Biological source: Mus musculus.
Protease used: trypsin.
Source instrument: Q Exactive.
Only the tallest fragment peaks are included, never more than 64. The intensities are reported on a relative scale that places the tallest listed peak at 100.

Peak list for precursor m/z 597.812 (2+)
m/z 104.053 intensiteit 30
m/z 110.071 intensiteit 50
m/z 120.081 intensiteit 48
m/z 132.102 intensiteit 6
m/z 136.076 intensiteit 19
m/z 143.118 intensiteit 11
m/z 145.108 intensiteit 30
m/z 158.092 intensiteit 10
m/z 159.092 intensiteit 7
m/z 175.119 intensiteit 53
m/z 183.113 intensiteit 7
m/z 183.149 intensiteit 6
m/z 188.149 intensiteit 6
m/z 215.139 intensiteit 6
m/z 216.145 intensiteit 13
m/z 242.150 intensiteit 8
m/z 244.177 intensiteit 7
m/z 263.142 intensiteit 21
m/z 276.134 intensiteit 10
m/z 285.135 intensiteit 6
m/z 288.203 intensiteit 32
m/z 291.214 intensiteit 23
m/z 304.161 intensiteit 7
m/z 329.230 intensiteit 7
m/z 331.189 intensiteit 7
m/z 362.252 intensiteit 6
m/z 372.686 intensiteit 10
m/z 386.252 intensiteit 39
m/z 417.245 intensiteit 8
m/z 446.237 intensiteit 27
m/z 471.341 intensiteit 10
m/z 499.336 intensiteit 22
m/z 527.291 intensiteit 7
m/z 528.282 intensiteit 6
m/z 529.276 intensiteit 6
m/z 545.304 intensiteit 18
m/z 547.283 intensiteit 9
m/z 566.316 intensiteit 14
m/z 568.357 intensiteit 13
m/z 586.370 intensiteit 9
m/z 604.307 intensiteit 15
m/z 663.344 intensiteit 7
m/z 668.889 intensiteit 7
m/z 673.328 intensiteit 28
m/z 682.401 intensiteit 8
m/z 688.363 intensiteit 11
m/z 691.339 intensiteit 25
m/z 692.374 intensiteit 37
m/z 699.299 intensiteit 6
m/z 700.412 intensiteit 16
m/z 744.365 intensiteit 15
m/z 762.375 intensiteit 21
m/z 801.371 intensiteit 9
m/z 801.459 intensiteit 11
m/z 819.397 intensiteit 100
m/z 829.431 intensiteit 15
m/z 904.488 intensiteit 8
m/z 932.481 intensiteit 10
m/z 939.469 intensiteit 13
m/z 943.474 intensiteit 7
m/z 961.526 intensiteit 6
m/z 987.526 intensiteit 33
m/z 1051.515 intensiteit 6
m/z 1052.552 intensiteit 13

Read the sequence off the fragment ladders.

The precursor, m/z 597.812 with charge state 2+, has neutral mass 1193.609 Da.

The b ions, taken from the N-terminus, build up from a proton (1.007):
b1 244.177: +243.170 = V with the terminal +144.10
b3 446.237: +202.060 = a gap, perhaps A + M, or D + S
b4 547.283: +101.046 = T
b5 604.307: +57.024 = G
b6 691.339: +87.032 = S
b7 762.375: +71.036 = A
b8 819.397: +57.022 = G
b9 932.481: +113.084 = L/I
MH+ less water exceeds the last b ion by 244.13, corresponding to a gap, perhaps F + P, or L/I + M

Partial sequence: (+144.10)-V<gap 202.060>TGSAGL<gap 244.13>. L stands for leucine or isoleucine, which have the same mass.

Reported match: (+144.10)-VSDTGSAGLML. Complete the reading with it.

202.060: SD, 202.059 by calculation
244.13: ML, 244.125 by calculation
Its calculated mass is 1193.608 Da, and the precursor gives 1193.609.

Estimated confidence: 0.99
Fragment annotation:
- 104.053: Imm-M
- 132.102: y1
- 145.108: cleaved tag
- 242.150: internal-AGL
- 244.177: b1
- 263.142: y2
- 446.237: b3
- 529.276: b4-H2O
- 547.283: b4
- 604.307: b5
- 663.344: a6
- 673.328: b6-H2O
- 691.339: b6
- 744.365: b7-H2O
- 762.375: b7
- 819.397: b8
- 904.488: a9
- 932.481: b9